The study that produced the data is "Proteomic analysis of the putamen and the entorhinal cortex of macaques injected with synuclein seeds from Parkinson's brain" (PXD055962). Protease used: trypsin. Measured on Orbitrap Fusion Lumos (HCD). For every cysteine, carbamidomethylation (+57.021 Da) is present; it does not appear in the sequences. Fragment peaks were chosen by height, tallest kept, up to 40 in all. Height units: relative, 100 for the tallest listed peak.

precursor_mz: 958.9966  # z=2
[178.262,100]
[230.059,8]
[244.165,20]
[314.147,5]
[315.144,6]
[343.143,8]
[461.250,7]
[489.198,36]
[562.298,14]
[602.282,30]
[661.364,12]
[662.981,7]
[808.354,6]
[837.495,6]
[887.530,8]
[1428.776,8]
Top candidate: CSLQNAQEVLIVTWQK, probable, 90%
Mods: only the fixed ones
Molecular formula: C84H137N23O26S
Calculated monoisotopic mass: 1915.9826 Da
Precursor mass error: -2.1 ppm
Intensity explained: 25%
Cleavages seen: 5 of 15
From protein: OX-2 membrane glycoprotein (CD200, A0A2I3LGN1)
Location: 76-91
Observed mass: 1915.979 Da
Marked peaks:
m/z 230.059: b2-H2O
m/z 314.147: int. QNA
m/z 343.143: b3-H2O
m/z 461.250: y3
m/z 562.298: y4
m/z 661.364: y5
m/z 887.530: y7
m/z 1428.776: y12